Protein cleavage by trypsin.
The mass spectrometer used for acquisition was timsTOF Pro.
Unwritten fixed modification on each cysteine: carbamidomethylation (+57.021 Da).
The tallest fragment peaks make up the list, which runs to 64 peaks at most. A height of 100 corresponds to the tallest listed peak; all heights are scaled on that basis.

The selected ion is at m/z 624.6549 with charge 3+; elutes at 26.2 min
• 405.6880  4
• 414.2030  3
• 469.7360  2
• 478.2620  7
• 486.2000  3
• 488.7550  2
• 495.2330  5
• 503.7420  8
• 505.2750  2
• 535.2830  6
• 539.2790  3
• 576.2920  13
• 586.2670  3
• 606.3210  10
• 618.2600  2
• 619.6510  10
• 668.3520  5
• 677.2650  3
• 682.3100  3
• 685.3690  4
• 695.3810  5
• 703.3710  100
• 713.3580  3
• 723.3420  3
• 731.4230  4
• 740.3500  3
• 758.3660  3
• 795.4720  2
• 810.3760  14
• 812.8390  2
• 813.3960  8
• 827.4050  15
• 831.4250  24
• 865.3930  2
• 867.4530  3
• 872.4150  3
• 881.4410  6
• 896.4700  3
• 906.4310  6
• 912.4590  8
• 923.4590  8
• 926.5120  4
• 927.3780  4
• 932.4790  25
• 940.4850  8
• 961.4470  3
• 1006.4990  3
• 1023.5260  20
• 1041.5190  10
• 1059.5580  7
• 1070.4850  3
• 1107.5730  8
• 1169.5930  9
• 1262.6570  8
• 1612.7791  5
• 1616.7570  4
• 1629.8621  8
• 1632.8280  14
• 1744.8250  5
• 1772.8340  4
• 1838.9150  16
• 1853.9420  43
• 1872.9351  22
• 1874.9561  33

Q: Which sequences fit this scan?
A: QDMKPINITQPAGPSFK [very strong]

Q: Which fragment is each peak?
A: 703.3710 y7 | 932.4790 y9 | 831.4250 y8 | 1023.5260 b9-H2O | 827.4050 b7 | 810.3760 b7-NH3 | 576.2920 b10-H2O++ | 1041.5190 b9 | 606.3210 y6 | 1169.5930 b10 | 940.4850 b8 | 923.4590 b8-NH3 | 478.2620 y4 | 535.2830 y5 | 685.3690 y13++ | 405.6880 b7-NH3++ | 414.2030 b7++ | 486.2000 b4-NH3 | 713.3580 b6

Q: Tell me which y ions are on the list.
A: y4, y5, y6, y7, y8, y9 and y13.

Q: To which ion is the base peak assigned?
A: m/z 703.3710 is due to y7, that is, the last 7 residues (PAGPSFK), charge 1+.